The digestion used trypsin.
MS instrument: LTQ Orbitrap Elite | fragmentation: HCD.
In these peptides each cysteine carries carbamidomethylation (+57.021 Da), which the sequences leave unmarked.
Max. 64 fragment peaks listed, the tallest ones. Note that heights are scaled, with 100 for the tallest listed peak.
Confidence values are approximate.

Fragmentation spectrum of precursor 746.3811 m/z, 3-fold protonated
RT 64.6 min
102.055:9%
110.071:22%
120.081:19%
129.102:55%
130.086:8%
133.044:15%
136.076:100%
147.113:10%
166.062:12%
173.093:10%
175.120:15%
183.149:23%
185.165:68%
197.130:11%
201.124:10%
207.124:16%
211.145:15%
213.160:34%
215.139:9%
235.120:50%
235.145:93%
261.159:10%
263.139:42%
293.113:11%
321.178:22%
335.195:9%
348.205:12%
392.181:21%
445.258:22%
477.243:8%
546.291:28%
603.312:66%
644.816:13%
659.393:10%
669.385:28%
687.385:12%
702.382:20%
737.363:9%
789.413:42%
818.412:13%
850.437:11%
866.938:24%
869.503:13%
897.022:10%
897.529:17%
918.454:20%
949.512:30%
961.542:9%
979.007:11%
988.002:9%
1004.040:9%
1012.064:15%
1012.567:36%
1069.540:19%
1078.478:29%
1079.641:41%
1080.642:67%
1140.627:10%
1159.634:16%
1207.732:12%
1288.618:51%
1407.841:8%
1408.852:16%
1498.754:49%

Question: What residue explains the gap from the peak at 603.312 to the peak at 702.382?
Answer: Delta = 99.070; match: valine (V) (residue mass 99.068).

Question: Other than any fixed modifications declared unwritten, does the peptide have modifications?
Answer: No, none.

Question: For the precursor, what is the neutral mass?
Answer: M = (m/z − 1.00728) × 3 = 2236.121 Da.

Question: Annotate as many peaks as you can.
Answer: immonium E = 102.06, immonium H = 110.07, y1-H2O = 129.10, y1-NH3 = 130.09, immonium C(cam) = 133.04, immonium Y = 136.08, y1 = 147.11, int IP-CO = 183.15, int PH-CO = 207.12, int IP = 211.15, int PH = 235.12, a2 = 235.15, b2 = 263.14, int YE = 293.11, y3 = 321.18, int IPH = 348.21, b3 = 392.18, int IPHP = 445.26, int EIPH = 477.24, y5 = 546.29, y6 = 603.31, y12^2 = 644.82, y7 = 702.38, y8 = 789.41, y15^2 = 818.41, y16^2 = 866.94, y9 = 918.45, b8 = 949.51, y18-H2O^2 = 979.01, y18^2 = 988.00, y19^2 = 1069.54, y10 = 1078.48, b10 = 1159.63, y12 = 1288.62, y14 = 1498.75

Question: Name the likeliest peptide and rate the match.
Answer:
#1 VYEIPHPIPICESVGPQSSK (prob. 99%)

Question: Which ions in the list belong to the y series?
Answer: y1, y3, y5, y6, y7, y8, y9, y10, y12, y14, y15, y16, y18 and y19.

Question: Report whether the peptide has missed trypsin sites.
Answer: No, none.